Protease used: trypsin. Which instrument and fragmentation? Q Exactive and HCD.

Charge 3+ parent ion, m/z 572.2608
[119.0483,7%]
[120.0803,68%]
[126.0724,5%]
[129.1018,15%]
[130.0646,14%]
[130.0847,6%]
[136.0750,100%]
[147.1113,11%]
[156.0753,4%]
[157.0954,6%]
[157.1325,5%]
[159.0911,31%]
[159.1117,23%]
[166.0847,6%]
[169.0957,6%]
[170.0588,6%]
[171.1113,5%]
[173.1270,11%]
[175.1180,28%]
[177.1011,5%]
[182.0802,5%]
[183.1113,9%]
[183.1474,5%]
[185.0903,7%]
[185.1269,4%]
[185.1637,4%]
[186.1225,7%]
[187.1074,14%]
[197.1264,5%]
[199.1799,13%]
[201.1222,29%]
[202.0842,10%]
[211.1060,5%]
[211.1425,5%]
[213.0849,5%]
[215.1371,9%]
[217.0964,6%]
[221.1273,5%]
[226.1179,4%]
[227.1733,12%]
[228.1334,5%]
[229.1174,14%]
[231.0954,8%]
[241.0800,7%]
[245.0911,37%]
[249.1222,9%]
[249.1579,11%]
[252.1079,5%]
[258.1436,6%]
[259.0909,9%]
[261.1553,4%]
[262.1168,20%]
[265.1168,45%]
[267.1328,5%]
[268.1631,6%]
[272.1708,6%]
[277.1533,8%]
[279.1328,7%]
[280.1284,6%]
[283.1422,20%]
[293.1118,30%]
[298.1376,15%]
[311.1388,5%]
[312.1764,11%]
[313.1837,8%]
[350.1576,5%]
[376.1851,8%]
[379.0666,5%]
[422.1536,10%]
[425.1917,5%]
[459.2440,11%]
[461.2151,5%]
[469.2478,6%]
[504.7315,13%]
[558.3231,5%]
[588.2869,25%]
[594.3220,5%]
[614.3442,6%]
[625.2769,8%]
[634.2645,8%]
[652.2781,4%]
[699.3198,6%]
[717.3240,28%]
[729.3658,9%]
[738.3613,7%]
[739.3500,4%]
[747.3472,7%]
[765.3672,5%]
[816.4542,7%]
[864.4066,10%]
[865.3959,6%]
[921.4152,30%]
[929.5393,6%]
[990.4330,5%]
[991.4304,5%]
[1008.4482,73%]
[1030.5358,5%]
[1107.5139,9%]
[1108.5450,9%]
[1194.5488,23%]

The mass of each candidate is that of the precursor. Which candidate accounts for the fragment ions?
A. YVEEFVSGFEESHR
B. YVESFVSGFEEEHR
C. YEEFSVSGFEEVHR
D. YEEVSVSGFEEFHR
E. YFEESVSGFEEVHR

Pick D, YEEVSVSGFEEFHR.

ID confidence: 0.99
Fragment ions: 120.0803 imm(F); 136.0750 imm(Y); 159.1117 int. VS-CO; 169.0957 int. VS-H2O; 175.1180 y1; 187.1074 int. VS; 201.1222 int. EV-CO; 211.1060 int. EV-H2O; 229.1174 int. EV; 231.0954 int. EE-CO; 241.0800 int. EE-H2O; 259.0909 int. EE; 265.1168 a2; 293.1118 b2; 312.1764 y2; 422.1536 b3; 459.2440 y3; 461.2151 y7^2; 504.7315 y8^2; 588.2869 y4; 699.3198 y5-H2O; 717.3240 y5; 921.4152 y7; 990.4330 y8-H2O; 991.4304 y8-NH3; 1008.4482 y8; 1107.5139 y9; 1194.5488 y10